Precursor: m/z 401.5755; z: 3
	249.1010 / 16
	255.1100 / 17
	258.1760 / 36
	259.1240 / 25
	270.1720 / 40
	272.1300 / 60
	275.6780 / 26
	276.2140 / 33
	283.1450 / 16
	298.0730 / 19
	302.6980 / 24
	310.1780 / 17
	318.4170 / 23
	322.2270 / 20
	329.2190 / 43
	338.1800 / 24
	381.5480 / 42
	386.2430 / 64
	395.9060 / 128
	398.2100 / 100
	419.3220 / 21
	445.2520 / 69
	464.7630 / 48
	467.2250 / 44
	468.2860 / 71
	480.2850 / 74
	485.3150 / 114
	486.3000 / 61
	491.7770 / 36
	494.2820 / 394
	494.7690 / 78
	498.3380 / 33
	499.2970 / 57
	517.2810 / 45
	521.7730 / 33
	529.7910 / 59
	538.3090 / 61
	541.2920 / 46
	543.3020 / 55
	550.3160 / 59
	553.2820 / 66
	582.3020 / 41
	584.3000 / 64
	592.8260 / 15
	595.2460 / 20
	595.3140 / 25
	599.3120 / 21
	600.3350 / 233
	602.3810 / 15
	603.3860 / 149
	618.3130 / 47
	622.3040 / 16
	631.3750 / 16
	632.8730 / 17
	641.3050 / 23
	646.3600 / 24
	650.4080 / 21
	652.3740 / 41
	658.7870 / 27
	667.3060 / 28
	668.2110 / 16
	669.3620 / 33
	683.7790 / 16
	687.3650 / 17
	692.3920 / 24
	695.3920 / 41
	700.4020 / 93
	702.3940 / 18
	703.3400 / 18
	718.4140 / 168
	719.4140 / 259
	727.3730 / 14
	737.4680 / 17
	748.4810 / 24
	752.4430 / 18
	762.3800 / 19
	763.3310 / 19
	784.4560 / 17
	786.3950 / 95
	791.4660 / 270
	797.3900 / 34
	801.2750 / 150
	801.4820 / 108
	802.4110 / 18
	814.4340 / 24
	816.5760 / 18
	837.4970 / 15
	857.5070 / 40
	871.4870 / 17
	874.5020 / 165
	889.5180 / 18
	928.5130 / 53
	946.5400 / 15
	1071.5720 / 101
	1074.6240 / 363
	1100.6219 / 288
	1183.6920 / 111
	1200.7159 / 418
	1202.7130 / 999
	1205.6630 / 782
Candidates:
#1 KSLGVDSQIKK, 99%
Elemental formula: C52H95N15O17; Calculated mass: 1201.7030 Da; Share of listed intensity explained: 36%; Bond coverage: 7 of 10; Source protein: Phospholipase A-2-activating protein (PLAA, Q9Y263); Residues: 764-774; Order not shown by the fragments: S2-L3, Q8-I9
Assigned peaks: y5+ 603.3860, y6+ 718.4140, y8+ 874.5020, y10+ 1074.6240, b3+ 329.2190, b4+ 386.2430, b5+ 485.3150, b6+ 600.3350, b7+ 687.3650, b9+ 928.5130, b9++ 464.7630, y2-NH3+ 258.1760, y4-H2O+ 498.3380, y6-H2O+ 700.4020, b5-NH3+ 468.2860, b7-H2O+ 669.3620, precursor-NH3+++ 395.9060, precursor+ 1202.7130, internal-GVD 272.1300

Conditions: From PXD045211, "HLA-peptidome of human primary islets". The specimen is from Homo sapiens. Islets lysed by bead beating in IGEPAL buffer; HLA-I complexes immunoprecipitated with W6/32 beads, peptides acid-eluted, 5 kDa filtered, C18 cleaned; nanoElute Aurora C18 60 min gradient on timsTOF SCP, DDA-PASEF. Sample conditions: material: pancreatic islets; clinical group: non-diabetic donor; treatment: none (untreated); extract: HLA class I-bound peptides (W6/32 immunoprecipitation). Enzyme: none (no digestion step). Data were collected on timsTOF SCP.